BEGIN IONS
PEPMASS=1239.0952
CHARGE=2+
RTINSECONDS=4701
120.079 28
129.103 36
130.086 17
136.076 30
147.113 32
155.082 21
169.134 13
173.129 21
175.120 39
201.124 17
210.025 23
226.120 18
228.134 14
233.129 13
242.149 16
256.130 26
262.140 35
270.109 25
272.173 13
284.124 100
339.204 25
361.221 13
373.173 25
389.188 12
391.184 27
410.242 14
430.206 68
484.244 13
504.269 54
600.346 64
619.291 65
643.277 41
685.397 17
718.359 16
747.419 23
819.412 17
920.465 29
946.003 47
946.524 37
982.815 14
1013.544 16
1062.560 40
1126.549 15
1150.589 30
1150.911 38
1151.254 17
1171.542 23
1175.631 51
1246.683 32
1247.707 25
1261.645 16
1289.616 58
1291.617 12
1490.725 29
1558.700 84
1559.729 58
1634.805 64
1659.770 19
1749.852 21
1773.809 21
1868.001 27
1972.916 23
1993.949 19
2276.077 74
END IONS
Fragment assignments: {"immonium F": 120.079, "y1-H2O": 129.103, "y1-NH3": 130.086, "y1": 147.113, "a2": 173.129, "b2": 201.124, "y2": 262.140, "internal-PGE": 284.124, "y3-H2O": 373.173, "y3": 391.184, "b5": 484.244, "y4": 504.269, "y5": 619.291, "internal-PGEPFN[Deamidated]": 643.277, "y6": 718.359, "y7": 819.412, "y8": 920.465, "b11": 1171.542, "y11-NH3": 1289.616, "y14": 1634.805, "y15": 1749.852, "y17": 1993.949}
Peptide call: SLPGEPFN[Deamidated]GRDWSLTTVDLEN[Deamidated]K (prob. 98%)
Modifications: deamidation on N8 and deamidation on N21; Intensity explained: 38%; Neutral mass: 2476.176 Da; Order not fixed by the main ion series: S1-L2, P3-E5, P6-F7, G9-D11, W12-L14

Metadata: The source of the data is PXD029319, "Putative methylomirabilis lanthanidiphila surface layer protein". Taxon: Candidatus Methylomirabilis lanthanidiphila. Experimental condition: material: enriched S-layer patches from bioreactor enrichment culture; medium: nitrite mineral medium with methane; extract: S-layer enrichment (SDS boiling, ultracentrifugation). Digestion: trypsin. Instrument | Q Exactive.